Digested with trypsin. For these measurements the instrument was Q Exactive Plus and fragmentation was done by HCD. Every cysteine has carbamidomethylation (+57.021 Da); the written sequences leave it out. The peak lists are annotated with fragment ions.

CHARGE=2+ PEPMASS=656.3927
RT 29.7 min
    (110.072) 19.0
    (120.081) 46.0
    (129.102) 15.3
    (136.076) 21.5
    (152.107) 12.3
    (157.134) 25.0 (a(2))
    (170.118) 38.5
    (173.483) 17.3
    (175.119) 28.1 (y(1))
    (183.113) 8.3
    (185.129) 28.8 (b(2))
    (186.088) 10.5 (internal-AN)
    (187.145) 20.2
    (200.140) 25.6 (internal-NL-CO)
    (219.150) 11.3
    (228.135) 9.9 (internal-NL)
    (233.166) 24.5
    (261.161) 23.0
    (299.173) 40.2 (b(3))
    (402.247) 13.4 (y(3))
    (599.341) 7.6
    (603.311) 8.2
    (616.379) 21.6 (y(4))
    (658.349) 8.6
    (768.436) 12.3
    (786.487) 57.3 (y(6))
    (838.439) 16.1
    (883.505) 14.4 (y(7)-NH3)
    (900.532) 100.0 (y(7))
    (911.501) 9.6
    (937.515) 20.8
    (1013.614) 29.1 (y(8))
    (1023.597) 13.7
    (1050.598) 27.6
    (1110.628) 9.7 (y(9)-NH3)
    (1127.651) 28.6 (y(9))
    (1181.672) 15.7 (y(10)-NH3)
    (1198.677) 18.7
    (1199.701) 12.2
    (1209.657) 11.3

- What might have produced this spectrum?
  IANLNGLK(+86.04)NLR
Reliability: 0.90